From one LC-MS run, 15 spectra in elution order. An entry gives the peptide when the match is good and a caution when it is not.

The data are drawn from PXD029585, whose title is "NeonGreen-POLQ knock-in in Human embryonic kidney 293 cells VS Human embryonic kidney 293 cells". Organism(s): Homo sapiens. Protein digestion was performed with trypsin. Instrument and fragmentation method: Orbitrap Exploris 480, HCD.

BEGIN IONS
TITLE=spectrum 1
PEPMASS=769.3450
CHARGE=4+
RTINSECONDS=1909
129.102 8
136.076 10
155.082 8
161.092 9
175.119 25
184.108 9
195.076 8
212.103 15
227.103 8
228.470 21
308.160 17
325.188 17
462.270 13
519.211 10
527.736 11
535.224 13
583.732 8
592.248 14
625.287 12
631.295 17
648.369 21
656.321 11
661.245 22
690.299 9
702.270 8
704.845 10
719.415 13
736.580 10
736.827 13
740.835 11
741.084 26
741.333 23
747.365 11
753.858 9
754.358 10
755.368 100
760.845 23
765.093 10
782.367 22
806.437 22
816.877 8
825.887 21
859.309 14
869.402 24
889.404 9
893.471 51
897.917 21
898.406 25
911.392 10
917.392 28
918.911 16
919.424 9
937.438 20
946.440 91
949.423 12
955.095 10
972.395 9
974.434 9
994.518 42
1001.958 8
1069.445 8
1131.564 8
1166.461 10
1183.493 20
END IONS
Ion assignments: 175.119 y1+ +R; 462.270 y4+ +TSV; 648.369 y6+ +SV; 719.415 y7+ +A; 806.437 y8+ +S; 893.471 y9+ +S; 994.518 y10+ +T; 1131.564 y11+ +H; 753.858 y16++; 782.367 y17++ +G; 825.887 y18++ +S; 869.402 y19++ +S; 897.917 y20++ +G; 946.440 y21++ +P; 631.295 y21+++; 1183.493 b10+; 592.248 b10++; 972.395 b20++; 816.877 y18-H2O++; 889.404 y20-NH3++; 937.438 y21-H2O++; 1001.958 y22-H2O++; 519.211 b9-NH3++; 1166.461 b10-NH3+; 583.732 b10-NH3++; 161.092 a2+; 765.093 precursor-NH3++++; 155.082 int. PG; 227.103 int. EP; 136.076 imm(Y); 754.358 y16++ 13C
Candidate sequences: {"TSYCRNP(ox)LCEPGSSGGSSGSHTSSASVTSVR": "medium, 65%", "none of these": "very low, 35%"}

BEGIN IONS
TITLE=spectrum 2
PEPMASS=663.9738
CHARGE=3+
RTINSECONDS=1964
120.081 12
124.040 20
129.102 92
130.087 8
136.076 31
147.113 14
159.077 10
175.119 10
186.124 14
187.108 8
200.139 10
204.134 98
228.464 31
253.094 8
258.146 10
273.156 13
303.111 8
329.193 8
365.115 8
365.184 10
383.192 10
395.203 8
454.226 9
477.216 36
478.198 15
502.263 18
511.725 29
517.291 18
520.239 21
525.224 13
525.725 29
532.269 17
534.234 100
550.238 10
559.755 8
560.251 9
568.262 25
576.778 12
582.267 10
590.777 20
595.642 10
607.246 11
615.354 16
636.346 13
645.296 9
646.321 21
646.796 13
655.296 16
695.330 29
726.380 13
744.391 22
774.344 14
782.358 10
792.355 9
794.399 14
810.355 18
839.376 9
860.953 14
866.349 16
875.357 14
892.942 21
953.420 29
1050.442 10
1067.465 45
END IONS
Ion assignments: 147.113 y1+ +K; 204.134 y2+ +G; 810.355 y8+; 159.077 b2+ +TG; 258.146 b3+ +V; 395.203 b4+ +H; 532.269 b5+ +H; 695.330 b6+ +Y; 782.358 b7+ +S; 839.376 b8+ +G; 953.420 b9+ +N; 477.216 b9++; 1067.465 b10+ +N; 534.234 b10++; 590.777 b11++ +I; 655.296 b12++ +E; 129.102 y1-H2O+; 130.087 y1-NH3+; 186.124 y2-H2O+; 187.108 y2-NH3+; 550.238 y6-H2O+; 792.355 y8-H2O+; 1050.442 b10-NH3+; 525.224 b10-H2O++; 525.725 b10-NH3++; 582.267 b11-NH3++; 646.796 b12-NH3++; 365.115 int. GTAC(diox); 136.076 imm(Y)
Candidate sequences: {"TGVHHYSGNNIELGTAC(diox)GK": "fairly high, 85%", "none of these": "very low, 15%"}
From protein: Large ribosomal subunit protein eL30 (RPL30, P62888) | Residues: 69-87 | Taxon: Homo sapiens

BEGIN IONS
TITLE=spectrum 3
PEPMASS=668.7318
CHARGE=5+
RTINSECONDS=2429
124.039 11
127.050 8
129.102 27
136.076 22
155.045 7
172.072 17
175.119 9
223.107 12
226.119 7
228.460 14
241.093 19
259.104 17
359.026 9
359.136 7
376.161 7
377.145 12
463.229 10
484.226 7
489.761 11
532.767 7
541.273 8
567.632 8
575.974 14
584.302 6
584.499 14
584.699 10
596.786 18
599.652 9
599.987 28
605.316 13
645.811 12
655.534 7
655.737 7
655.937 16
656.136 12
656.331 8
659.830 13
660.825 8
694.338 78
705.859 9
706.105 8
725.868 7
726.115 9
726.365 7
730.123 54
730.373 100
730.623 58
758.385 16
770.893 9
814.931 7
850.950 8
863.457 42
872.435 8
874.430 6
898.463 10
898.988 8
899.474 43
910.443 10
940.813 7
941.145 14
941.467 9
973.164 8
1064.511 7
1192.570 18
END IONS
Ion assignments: 175.119 y1+ +R; 1064.511 y9+; 532.767 y9++; 645.811 y11++ +PE; 694.338 y12++ +P; 463.229 y12+++; 758.385 y13++ +K; 814.931 y14++ +L; 863.457 y15++ +P; 575.974 y15+++; 940.813 y27+++; 973.164 y28+++ +P; 172.072 b2+ +GN; 259.104 b3+ +S; 155.045 b2-NH3+; 241.093 b3-H2O+; 226.119 int. PGA; 136.076 imm(Y); 941.145 y27+++ 13C
Candidate sequences: {"GNSYPGAAEGRAEAPGQPLKPPEGQEGFSQRR with an M+1 precursor": "fairly high, 90%"}
From protein: Zinc finger protein 629 (ZNF629, Q9UEG4) | Residues: 623-654 | Taxon: Homo sapiens

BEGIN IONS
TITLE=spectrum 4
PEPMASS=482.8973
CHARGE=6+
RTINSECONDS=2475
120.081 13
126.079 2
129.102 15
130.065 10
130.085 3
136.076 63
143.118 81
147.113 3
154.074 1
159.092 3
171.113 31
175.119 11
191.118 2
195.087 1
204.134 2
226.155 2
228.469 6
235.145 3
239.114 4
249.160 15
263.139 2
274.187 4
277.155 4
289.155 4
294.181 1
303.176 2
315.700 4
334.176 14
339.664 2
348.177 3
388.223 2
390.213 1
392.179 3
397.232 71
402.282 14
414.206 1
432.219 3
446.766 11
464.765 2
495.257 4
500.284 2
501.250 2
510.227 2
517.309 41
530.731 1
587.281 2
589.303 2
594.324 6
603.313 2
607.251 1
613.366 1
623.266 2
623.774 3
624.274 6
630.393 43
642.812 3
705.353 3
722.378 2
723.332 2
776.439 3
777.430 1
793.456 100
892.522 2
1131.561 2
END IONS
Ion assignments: 147.113 y1+ +K; 204.134 y2+ +G; 239.114 y7+++; 171.113 b2+ +GL; 129.102 y1-H2O+; 130.085 y1-NH3+; 143.118 a2+; 159.092 imm(W)
Candidate sequences: {"GLPPAHDPWEPKPDWAHTGSHSSEAGK with an M+1 precursor": "low, 45%", "none of these": "low, 55%"}

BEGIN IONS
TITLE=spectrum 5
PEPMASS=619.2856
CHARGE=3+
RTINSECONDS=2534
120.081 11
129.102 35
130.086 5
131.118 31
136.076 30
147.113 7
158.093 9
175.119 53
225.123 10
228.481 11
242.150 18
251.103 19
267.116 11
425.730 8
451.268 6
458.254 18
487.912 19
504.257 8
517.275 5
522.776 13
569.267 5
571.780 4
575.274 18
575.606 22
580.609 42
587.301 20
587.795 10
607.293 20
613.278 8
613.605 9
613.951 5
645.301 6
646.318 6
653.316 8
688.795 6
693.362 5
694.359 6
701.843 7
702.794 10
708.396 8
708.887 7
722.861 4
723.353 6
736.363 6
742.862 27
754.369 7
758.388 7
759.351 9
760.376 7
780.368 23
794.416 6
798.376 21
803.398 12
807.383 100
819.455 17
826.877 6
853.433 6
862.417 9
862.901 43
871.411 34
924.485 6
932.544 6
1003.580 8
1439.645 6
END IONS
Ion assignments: 175.119 y1+ +R; 451.268 y3+ +LY; 694.359 y5+ +NE; 425.730 y6++ +R; 571.780 y8++ +YE; 653.316 y9++ +Y; 487.912 y10+++ +R; 580.609 y12+++ +YD; 702.794 b10++; 158.093 y1-NH3+; 722.861 y10-NH3++; 780.368 y11-NH3++; 251.103 a2+; 613.278 precursor-NH3+++; 136.076 imm(Y)
Candidate sequences: {"DYDRYYERNELYR with an M+1 precursor": "high, 99%"}
From protein: RNA-binding protein 27 (RBM27, Q9P2N5) | Residues: 145-157 | Taxon: Homo sapiens

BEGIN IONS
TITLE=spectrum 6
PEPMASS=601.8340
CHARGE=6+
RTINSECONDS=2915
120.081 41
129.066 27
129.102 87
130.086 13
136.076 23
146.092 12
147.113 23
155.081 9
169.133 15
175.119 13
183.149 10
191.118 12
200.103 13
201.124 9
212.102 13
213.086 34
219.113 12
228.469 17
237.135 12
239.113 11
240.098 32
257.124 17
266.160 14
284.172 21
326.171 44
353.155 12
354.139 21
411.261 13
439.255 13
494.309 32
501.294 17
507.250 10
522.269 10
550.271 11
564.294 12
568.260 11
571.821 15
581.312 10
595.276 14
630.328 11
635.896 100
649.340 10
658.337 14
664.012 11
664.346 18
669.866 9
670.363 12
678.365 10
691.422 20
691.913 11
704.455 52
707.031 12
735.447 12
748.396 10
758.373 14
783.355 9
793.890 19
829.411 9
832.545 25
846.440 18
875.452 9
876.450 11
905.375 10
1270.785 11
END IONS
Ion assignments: 147.113 y1+ +K; 284.172 y2+ +H; 494.309 y4+ +PL; 704.455 y6+ +PL; 832.545 y7+ +K; 1270.785 y11+; 635.896 y11++; 735.447 y13++ +AQ; 257.124 b2+ +QQ; 129.102 y1-H2O+; 130.086 y1-NH3+; 266.160 y2-H2O+; 691.422 y12-NH3++; 239.113 b2-H2O+; 240.098 b2-NH3+; 353.155 b3-H2O+; 354.139 b3-NH3+; 649.340 b6-NH3+; 507.250 b9-H2O++; 846.440 b17-NH3++; 326.171 int. PDL; 439.255 int. PDLI
Candidate sequences: {"QQNPVVNNHIGGKGPPAPTTQAQPDLIKPLPLHK with an M+1 precursor": "low, 40%", "QQNPVVNN(deam)HIGGKGPPAPTTQAQPDLIKPLPLHK": "very low, 5%", "QQNPVVN(deam)NHIGGKGPPAPTTQAQPDLIKPLPLHK": "very low, 5%", "none of these": "low, 50%"}
A deamidated peptide is hard to tell from a heavier isotope of the unmodified one.

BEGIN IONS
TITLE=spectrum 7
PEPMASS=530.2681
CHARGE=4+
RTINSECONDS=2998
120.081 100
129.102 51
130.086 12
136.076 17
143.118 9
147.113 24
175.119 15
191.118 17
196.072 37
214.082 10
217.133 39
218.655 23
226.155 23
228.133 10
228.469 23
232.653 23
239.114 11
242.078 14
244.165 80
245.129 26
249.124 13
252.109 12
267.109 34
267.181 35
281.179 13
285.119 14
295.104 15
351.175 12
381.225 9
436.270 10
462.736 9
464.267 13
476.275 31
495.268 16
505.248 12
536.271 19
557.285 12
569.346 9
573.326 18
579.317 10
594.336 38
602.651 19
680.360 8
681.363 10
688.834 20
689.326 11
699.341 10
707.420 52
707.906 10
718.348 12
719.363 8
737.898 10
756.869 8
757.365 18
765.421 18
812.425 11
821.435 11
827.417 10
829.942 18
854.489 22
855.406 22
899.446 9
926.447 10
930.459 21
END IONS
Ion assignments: 147.113 y1+ +K; 244.165 y2+ +P; 381.225 y3+ +H; 191.118 y3++; 495.268 y4+ +N; 594.336 y5+ +V; 707.420 y6+ +I; 854.489 y7+ +F; 476.275 y8++ +P; 707.906 y12++; 765.421 y13++ +D; 829.942 y14++ +E; 602.651 y15+++ +F; 242.078 b3+ +DGS(-h2o); 129.102 y1-H2O+; 130.086 y1-NH3+; 226.155 y2-H2O+; 821.435 y14-NH3++; 295.104 b4-H2O+; 214.082 a3+; 217.133 int. PF-CO; 245.129 int. PF; 252.109 int. NH; 351.175 int. VNH; 120.081 imm(F)
Candidate sequences: {"DGS(-h2o)AFEDGLRHPFIVNHPK": "low, 50%", "D(-h2o)GSAFEDGLRHPFIVNHPK": "low, 40%", "none of these": "very low, 10%"}
Positional isomers that this scan does not fully resolve.
From protein: Double-stranded RNA-specific adenosine deaminase (ADAR, P55265) | Residues: 1087-1105 | Taxon: Homo sapiens

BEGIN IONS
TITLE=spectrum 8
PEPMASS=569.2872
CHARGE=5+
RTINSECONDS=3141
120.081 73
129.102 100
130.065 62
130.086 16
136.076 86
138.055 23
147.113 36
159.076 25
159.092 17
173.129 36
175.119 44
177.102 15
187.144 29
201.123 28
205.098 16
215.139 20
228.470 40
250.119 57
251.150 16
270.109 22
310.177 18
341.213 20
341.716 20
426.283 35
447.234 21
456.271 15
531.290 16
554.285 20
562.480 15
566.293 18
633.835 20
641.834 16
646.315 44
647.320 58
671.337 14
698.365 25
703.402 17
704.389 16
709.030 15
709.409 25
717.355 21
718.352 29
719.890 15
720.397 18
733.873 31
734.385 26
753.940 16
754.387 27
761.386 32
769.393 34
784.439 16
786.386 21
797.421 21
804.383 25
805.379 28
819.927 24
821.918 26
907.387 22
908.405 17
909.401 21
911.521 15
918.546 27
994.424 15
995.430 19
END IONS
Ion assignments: 147.113 y1+ +K; 310.177 y2+ +Y; 447.234 y3+ +H; 633.835 y10++; 698.365 y11++ +E; 733.873 y12++ +A; 769.393 y13++ +A; 819.927 y14++ +T; 754.387 y19+++; 129.102 y1-H2O+; 130.086 y1-NH3+; 250.119 a2+; 120.081 imm(F); 136.076 imm(Y)
Candidate sequences: {"NYGFVHIEDKTAAEDAIRNLHHYK with an M+1 precursor": "fairly high, 85%", "none of these": "very low, 15%"}

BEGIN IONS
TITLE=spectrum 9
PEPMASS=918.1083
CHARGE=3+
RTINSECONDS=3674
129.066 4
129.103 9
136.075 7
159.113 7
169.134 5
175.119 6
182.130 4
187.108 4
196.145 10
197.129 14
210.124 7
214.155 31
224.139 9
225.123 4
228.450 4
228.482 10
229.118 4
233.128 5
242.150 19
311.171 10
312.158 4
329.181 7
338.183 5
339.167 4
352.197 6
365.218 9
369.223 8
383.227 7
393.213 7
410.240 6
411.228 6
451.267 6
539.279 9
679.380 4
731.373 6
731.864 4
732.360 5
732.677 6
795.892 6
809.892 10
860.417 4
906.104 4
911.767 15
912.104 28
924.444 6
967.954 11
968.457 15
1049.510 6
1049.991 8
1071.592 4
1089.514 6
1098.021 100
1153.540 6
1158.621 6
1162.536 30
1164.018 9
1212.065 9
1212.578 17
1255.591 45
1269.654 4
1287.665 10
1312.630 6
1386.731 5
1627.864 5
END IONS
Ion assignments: 175.119 y1+ +R; 369.223 y3+ +PP; 731.373 y14++; 795.892 y15++ +E; 860.417 y16++ +E; 924.444 y17++ +Q; 967.954 y18++ +S; 1098.021 y20++ +PY; 1162.536 y21++ +E; 1212.065 y22++ +V; 1255.591 y23++ +S; 242.150 b2+ +QL; 329.181 b3+ +S; 352.197 y3-NH3+; 451.267 y4-NH3+; 1089.514 y20-NH3++; 1153.540 y21-H2O++; 224.139 b2-H2O+; 225.123 b2-NH3+; 311.171 b3-H2O+; 312.158 b3-NH3+; 410.240 b4-H2O+; 411.228 b4-NH3+; 539.279 b5-H2O+; 214.155 a2+; 911.767 precursor-H2O+++; 912.104 precursor-NH3+++; 129.066 int. AG; 159.113 int. SV-CO; 169.134 int. VP-CO; 187.108 int. SV; 197.129 int. VP; 229.118 int. VE; 136.075 imm(Y); 968.457 y18++ 13C
Candidate sequences: {"QLSVEPYSQEEAERAAGMGSYVPPR with an M+1 precursor": "fairly high, 90%"}
From protein: Zinc finger protein 593 (ZNF593, O00488) | Residues: 91-115 | Taxon: Homo sapiens

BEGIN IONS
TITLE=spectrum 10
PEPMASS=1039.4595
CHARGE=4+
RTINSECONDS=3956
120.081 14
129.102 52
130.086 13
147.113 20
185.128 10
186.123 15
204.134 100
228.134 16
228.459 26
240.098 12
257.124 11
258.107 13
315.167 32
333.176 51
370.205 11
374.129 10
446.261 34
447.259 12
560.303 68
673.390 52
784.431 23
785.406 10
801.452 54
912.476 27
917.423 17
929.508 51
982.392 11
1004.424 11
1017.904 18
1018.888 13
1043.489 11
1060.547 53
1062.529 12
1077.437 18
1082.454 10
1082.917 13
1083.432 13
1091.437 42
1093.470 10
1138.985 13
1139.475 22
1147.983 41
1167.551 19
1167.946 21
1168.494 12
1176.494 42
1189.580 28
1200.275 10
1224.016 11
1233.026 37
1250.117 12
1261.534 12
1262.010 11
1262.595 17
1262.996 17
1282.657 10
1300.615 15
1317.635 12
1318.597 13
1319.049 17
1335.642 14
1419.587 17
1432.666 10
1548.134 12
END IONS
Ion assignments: 147.113 y1+ +K; 204.134 y2+ +G; 333.176 y3+ +E; 446.261 y4+ +L; 560.303 y5+ +N; 673.390 y6+ +L; 801.452 y7+ +Q; 929.508 y8+ +Q; 1060.547 y9+ +M; 1189.580 y10+ +E; 1317.635 y11+ +Q; 1432.666 y12+ +D; 982.392 b17++; 1017.904 b18++ +A; 1091.437 b19++ +F; 1147.983 b20++ +I; 1176.494 b21++ +G; 1233.026 b22++ +I; 1261.534 b23++ +G; 1419.587 b26++ +NSD; 1548.134 b28++ +QE; 129.102 y1-H2O+; 130.086 y1-NH3+; 186.123 y2-H2O+; 315.167 y3-H2O+; 784.431 y7-NH3+; 912.476 y8-NH3+; 1300.615 y11-NH3+; 1082.917 b19-NH3++; 1138.985 b20-H2O++; 1139.475 b20-NH3++; 1224.016 b22-H2O++; 228.134 int. LN; 240.098 int. EQ-H2O; 257.124 int. QQ; 258.107 int. EQ; 374.129 int. GNSD; 120.081 imm(F)
Candidate sequences: {"KEQM(ox)ERDGCSEQES(-h2o)QPCAFIGIGNSDQEMQQLNLEGK": "very low, 30%", "KEQM(ox)ERDGCSEQE(-h2o)SQPCAFIGIGNSDQEMQQLNLEGK": "very low, 15%", "KEQM(ox)ERDGCS(-h2o)EQESQPCAFIGIGNSDQEMQQLNLEGK": "very low, 10%", "KEQM(ox)ERD(-h2o)GCSEQESQPCAFIGIGNSDQEMQQLNLEGK": "very low, 10%", "none of these": "very low, 35%"}
Positional isomers that this scan does not fully resolve.

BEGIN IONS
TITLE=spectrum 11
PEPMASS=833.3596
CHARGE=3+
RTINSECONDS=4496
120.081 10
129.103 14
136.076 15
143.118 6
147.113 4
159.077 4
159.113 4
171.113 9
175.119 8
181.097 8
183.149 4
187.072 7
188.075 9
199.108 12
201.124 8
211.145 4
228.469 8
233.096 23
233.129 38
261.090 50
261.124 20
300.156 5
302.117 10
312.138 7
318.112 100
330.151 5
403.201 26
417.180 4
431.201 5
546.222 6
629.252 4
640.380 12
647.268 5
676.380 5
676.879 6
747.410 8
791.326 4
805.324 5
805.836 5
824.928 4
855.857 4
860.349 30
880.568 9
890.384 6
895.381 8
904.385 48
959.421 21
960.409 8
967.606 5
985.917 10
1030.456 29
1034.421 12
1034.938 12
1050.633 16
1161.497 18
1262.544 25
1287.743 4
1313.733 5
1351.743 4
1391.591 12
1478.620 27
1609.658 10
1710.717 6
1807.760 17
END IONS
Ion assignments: 175.119 y1+ +R; 860.349 y8+; 959.421 y9+ +V; 1030.456 y10+ +A; 1161.497 y11+ +M; 1262.544 y12+ +T; 1391.591 y13+ +E; 1478.620 y14+ +S; 1609.658 y15+ +M; 1710.717 y16+ +T; 855.857 y16++; 1807.760 y17+ +P; 904.385 y17++; 985.917 y18++ +Y; 261.090 b2+ +ME; 318.112 b3+ +G; 431.201 b4+ +L; 895.381 y17-H2O++; 233.096 a2+; 403.201 a4+; 143.118 int. GL-CO; 159.077 int. EG-CO; 171.113 int. GL; 181.097 int. PT-H2O; 183.149 int. LP-CO; 187.072 int. EG; 199.108 int. PT; 211.145 int. LP; 233.129 int. PY-CO; 261.124 int. PY; 300.156 int. EGL; 312.138 int. PTM-H2O; 330.151 int. PTM; 417.180 int. PTMS; 546.222 int. PTMSE; 647.268 int. PTMSET; 136.076 imm(Y)
Candidate sequences: {"MEGLPYPTMSETMAVCS(-h2o)H(ox)LGSCR": "fairly high, 90%"}
From protein: Origin recognition complex subunit 1 (ORC1, Q13415) | Residues: 808-830 | Taxon: Homo sapiens

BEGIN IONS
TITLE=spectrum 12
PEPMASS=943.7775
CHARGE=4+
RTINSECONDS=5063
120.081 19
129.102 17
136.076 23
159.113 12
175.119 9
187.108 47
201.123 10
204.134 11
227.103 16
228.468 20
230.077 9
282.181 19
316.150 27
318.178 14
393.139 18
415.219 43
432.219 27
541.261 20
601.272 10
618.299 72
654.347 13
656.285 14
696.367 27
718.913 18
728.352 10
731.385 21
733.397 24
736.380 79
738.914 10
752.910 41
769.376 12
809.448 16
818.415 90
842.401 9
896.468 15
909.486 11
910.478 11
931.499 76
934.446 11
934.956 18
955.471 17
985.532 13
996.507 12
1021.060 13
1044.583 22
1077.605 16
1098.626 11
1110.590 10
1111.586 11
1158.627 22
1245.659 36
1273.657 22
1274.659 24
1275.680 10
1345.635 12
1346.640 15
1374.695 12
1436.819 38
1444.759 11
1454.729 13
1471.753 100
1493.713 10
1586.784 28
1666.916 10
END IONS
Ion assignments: 985.532 y8+; 1098.626 y9+ +I; 1436.819 y12+ +PQI; 718.913 y12++; 1666.916 y14+ +TE; 1021.060 y18++; 1077.605 y19++ +I; 696.367 b13++; 752.910 b14++ +L; 809.448 b15++ +I; 129.102 y1-H2O+; 931.499 b9-NH3+; 1374.695 b13-NH3+; 1044.583 b20-NH3++; 120.081 imm(F)
Candidate sequences: {"KASLPNLSHVTENLIIGAFVTEPQIIQERPLTNK with an M+1 precursor": "low, 60%", "none of these": "low, 40%"}

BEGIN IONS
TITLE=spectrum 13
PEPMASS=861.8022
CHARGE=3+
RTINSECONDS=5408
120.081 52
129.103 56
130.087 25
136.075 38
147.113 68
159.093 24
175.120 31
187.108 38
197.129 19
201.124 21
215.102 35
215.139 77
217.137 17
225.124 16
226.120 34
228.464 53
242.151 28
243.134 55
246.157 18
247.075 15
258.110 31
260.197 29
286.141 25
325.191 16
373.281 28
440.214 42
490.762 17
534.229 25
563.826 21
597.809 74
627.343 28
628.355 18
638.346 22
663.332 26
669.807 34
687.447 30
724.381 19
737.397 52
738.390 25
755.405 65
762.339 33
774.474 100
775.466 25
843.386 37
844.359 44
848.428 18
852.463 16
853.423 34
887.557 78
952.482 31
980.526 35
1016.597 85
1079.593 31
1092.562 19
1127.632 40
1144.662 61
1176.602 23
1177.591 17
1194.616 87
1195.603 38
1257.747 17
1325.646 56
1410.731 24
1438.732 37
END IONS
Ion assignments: 147.113 y1+ +K; 260.197 y2+ +I; 373.281 y3+ +L; 687.447 y6+ +NSL; 774.474 y7+ +S; 887.557 y8+ +I; 1016.597 y9+ +E; 1144.662 y10+ +Q; 1257.747 y11+ +L; 243.134 b2+ +EL; 627.343 b5+ +VER; 755.405 b6+ +Q; 852.463 b7+ +P; 980.526 b8+ +Q; 490.762 b8++; 1079.593 b9+ +V; 1194.616 b10+ +D; 597.809 b10++; 1325.646 b11+ +M; 663.332 b11++; 1438.732 b12+ +L; 848.428 b14++ +QE; 129.103 y1-H2O+; 130.087 y1-NH3+; 1127.632 y10-NH3+; 563.826 y10-H2O++; 225.124 b2-H2O+; 737.397 b6-H2O+; 738.390 b6-NH3+; 1176.602 b10-H2O+; 1177.591 b10-NH3+; 215.139 a2+; 187.108 int. VD-CO; 201.124 int. IS; 215.102 int. VD; 226.120 int. QP; 242.151 int. LQ; 247.075 int. DM; 258.110 int. QE; 440.214 int. PQVD
Candidate sequences: {"ELVERQPQVDMLQEISNSLLIK with an M+1 precursor": "high, 99%"}
From protein: Nesprin-2 (SYNE2, Q8WXH0) | Residues: 6712-6733 | Taxon: Homo sapiens

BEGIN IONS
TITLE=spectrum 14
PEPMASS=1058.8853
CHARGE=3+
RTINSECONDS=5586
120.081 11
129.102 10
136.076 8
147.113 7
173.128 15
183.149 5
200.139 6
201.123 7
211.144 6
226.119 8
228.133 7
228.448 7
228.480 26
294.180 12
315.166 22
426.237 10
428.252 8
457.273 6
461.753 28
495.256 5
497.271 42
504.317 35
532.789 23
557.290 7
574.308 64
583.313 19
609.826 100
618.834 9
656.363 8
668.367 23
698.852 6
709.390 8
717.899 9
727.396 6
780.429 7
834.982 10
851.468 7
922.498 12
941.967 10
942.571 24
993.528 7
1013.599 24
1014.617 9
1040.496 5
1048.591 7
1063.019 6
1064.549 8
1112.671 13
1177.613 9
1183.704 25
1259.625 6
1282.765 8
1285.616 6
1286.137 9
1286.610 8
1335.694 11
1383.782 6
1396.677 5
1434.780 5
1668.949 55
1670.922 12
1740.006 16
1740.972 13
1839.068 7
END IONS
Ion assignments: 147.113 y1+ +K; 294.180 y2+ +F; 504.317 y4+ +PL; 1048.591 y9+; 1177.613 y10+ +E; 201.123 b2+ +SI; 315.166 b3+ +N; 428.252 b4+ +I; 656.363 b6+ +VE; 1396.677 b12+; 698.852 b12++; 941.967 b16++; 1063.019 b18++ +LE; 1285.616 b22++; 129.102 y1-H2O+; 173.128 a2+; 120.081 imm(F)
Candidate sequences: {"SINIVEHRENFGPFQNLESLMNVPLFK with an M+2 precursor": "fairly high, 90%"}
From protein: Transcription elongation factor, mitochondrial (TEFM, Q96QE5) | Residues: 96-122 | Taxon: Homo sapiens

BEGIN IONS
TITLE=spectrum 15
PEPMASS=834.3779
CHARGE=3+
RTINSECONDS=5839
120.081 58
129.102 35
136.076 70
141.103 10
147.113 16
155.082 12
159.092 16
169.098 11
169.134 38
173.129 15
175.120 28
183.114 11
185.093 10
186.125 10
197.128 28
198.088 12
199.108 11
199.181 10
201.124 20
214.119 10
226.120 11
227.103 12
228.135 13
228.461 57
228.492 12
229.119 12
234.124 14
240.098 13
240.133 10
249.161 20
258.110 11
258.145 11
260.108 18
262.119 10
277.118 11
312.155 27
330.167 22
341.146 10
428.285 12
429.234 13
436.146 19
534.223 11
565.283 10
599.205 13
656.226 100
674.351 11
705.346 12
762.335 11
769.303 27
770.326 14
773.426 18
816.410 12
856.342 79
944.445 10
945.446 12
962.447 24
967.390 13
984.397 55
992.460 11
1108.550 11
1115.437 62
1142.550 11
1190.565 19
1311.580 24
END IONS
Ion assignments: 175.120 y1+ +R; 1115.437 y10+; 1311.580 y12+ +PV; 201.124 b2+ +LS; 330.167 b3+ +E; 429.234 b4+ +V; 705.346 b6+ +FE; 962.447 b8+ +QE; 1190.565 b10+ +ID; 183.114 b2-H2O+; 312.155 b3-H2O+; 944.445 b8-H2O+; 173.129 a2+; 240.133 int. S(-h2o)LG; 534.223 int. FEQE; 120.081 imm(F); 136.076 imm(Y); 945.446 b8-H2O+ 13C
Candidate sequences: {"LSEVFEQEIDPVM(ox)QS(-h2o)LGYCCGR": "very low, 35%", "none of these": "medium, 65%"}